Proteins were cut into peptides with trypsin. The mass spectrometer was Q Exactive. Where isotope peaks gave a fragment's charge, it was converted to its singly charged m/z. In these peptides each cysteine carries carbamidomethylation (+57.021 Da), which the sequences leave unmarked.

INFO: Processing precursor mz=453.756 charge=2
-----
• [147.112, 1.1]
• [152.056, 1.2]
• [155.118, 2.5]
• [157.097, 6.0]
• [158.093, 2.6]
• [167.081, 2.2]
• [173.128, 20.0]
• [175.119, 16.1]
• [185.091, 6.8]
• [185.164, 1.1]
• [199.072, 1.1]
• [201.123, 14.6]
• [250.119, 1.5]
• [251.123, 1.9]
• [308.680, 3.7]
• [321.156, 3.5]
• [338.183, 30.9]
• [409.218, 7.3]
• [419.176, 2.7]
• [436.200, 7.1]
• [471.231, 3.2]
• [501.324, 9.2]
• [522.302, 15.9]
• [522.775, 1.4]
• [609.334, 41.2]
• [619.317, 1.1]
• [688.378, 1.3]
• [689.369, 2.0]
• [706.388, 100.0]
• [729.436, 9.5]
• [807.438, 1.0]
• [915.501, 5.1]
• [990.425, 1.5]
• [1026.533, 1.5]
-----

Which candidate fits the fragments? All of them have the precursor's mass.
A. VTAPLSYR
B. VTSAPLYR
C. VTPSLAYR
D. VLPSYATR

Option C. Matched b and y ions: 5 for A, 5 for B, 8 for C and 2 for D.

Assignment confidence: near certain, 99%
What each peak is:
internal PS-CO	157.097
y1-NH3	158.093
internal PS-H2O	167.081
a2	173.128
y1	175.119
internal PS	185.091
b2	201.123
y2-NH3	321.156
y2	338.183
y3	409.218
y4	522.302
y5	609.334
y6-H2O	688.378
y6	706.388
y7	807.438